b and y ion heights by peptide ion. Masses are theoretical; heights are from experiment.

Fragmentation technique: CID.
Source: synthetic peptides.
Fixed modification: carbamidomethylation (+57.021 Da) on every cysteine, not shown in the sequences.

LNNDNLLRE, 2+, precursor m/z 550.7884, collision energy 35
(228.1343,257) [b2]
(304.1616,742) [y2]
(342.1772,57) [b3]
(417.2456,571) [y3]
(437.2249,114) [y7^2]
(457.2041,257) [b4]
(477.2618,428) [b8^2]
(494.2463,171) [y8^2]
(530.3297,228) [y4]
(571.2471,86) [b5]
(644.3726,371) [y5]
(684.3311,114) [b6]
(759.3995,342) [y6]
(797.4152,114) [b7]
(873.4424,999) [y7]
(953.5163,86) [b8]
(987.4854,114) [y8]

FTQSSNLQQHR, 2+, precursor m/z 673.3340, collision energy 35
(249.1234,60) [b2]
(312.1779,300) [y2]
(377.1819,40) [b3]
(440.2365,480) [y3]
(441.7307,40) [y7^2]
(464.2140,80) [b4]
(485.2467,120) [y8^2]
(549.2759,519) [y9^2]
(551.2460,100) [b5]
(568.2950,679) [y4]
(599.7998,659) [y10^2]
(665.2889,400) [b6]
(681.3791,280) [y5]
(778.3730,180) [b7]
(795.4220,519) [y6]
(882.4540,599) [y7]
(906.4316,80) [b8]
(969.4861,999) [y8]
(1034.4901,80) [b9]
(1097.5447,240) [y9]
(1171.5491,260) [b10]

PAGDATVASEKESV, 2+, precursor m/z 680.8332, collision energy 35
(205.1183,30) [y2]
(226.1186,50) [b3]
(334.1609,30) [y3]
(341.1456,559) [b4]
(412.1827,230) [b5]
(462.2558,280) [y4]
(475.2455,50) [y9^2]
(513.2303,210) [b6]
(514.2563,80) [b11^2]
(568.2775,40) [y11^2]
(578.7776,739) [b12^2]
(591.2985,230) [y5]
(612.2988,330) [b7]
(622.2937,679) [b13^2]
(632.3068,240) [y13^2]
(683.3359,20) [b8]
(749.3676,999) [y7]
(770.3679,50) [b9]
(848.4360,460) [y8]
(899.4105,190) [b10]
(949.4836,420) [y9]
(1020.5208,350) [y10]
(1027.5055,220) [b11]
(1135.5477,60) [y11]
(1156.5481,150) [b12]
(1192.5692,340) [y12]
(1263.6063,100) [y13]

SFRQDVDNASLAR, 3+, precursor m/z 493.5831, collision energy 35
(175.1190,80) [y1]
(223.6397,20) [y4^2]
(235.1077,40) [b2]
(246.1561,160) [y2]
(259.1583,30) [y5^2]
(316.1797,90) [y6^2]
(317.6508,150) [b5^2]
(359.2401,330) [y3]
(367.1850,170) [b6^2]
(373.6932,60) [y7^2]
(391.2088,50) [b3]
(423.2274,40) [y8^2]
(424.6985,300) [b7^2]
(446.2722,999) [y4]
(480.7409,10) [y9^2]
(481.7200,589) [b8^2]
(517.3093,919) [y5]
(519.2674,40) [b4]
(544.7702,50) [y10^2]
(560.7545,140) [b10^2]
(617.2966,130) [b11^2]
(622.8207,160) [y11^2]
(631.3522,170) [y6]
(634.2944,80) [b5]
(652.8151,90) [b12^2]
(696.3549,30) [y12^2]
(733.3628,110) [b6]
(746.3792,150) [y7]
(848.3897,80) [b7]

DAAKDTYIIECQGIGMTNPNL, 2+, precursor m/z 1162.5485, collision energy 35
(343.1976,120) [y3]
(386.2034,30) [b4]
(457.2405,100) [y4]
(501.2303,80) [b5]
(558.2882,140) [y5]
(602.2780,40) [b6]
(640.7950,40) [b11^2]
(689.3287,40) [y6]
(733.3350,20) [b13^2]
(746.3502,330) [y7]
(765.3414,190) [b7]
(789.8771,20) [b14^2]
(818.3878,40) [b15^2]
(859.4342,130) [y8]
(878.4254,410) [b8]
(883.9080,20) [b16^2]
(916.4557,330) [y9]
(934.4319,130) [b17^2]
(991.5095,999) [b9]
(1033.9979,90) [y18^2]
(1039.9797,140) [b19^2]
(1044.5143,160) [y10]
(1069.5165,150) [y19^2]
(1097.0012,719) [b20^2]
(1105.0350,919) [y20^2]
(1120.5521,460) [b10]
(1204.5449,340) [y11]
(1280.5828,120) [b11]
(1333.5875,759) [y12]
(1408.6414,310) [b12]
(1446.6715,549) [y13]
(1465.6627,90) [b13]
(1559.7556,230) [y14]
(1578.7468,749) [b14]
(1635.7683,60) [b15]
(1722.8190,50) [y15]
(1766.8088,130) [b16]
(1823.8666,20) [y16]
(1867.8564,160) [b17]
(1938.8936,20) [y17]
(1981.8994,390) [b18]